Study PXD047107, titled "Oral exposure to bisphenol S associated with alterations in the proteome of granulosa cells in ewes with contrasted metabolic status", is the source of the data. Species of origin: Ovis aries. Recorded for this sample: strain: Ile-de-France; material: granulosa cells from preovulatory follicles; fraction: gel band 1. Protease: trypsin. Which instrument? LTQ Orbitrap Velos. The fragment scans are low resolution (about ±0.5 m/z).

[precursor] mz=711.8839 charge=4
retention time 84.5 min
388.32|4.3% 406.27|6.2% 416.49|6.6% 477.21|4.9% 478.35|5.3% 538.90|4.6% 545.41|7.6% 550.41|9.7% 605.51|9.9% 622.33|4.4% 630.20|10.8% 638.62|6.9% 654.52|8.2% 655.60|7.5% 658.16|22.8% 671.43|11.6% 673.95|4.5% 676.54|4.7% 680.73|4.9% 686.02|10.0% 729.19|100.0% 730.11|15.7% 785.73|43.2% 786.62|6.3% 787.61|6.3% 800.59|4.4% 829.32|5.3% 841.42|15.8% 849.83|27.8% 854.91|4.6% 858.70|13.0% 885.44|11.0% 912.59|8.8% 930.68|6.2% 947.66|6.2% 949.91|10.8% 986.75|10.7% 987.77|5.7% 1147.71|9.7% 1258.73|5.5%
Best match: QKLTAEFEEAQLAASQLQAELEKLR - confident, 99%
Modified residues: none
Formula: C124H206N34O42
Precursor error: +1.3 ppm
Explained intensity: 75%
Order not shown by the fragments: Q1-E6, S15-Q16, A19-L21, K23-R25
Peak labels:
y3	416.49
b9++	538.90
y4	545.41
y9++	550.41
b11++	638.62
b6-NH3	654.52
y11++	658.16
b6	671.43
y18+++	676.54
b12-H2O++	686.02
y13++	729.19
y14++	785.73
y15-NH3++ or y7-NH3	841.42
y15++	849.83
y7	858.70
y16++	885.44
b8	947.66
y17++	949.91
y8	986.75
y8 iso1	987.77
b10	1147.71
b11-NH3	1258.73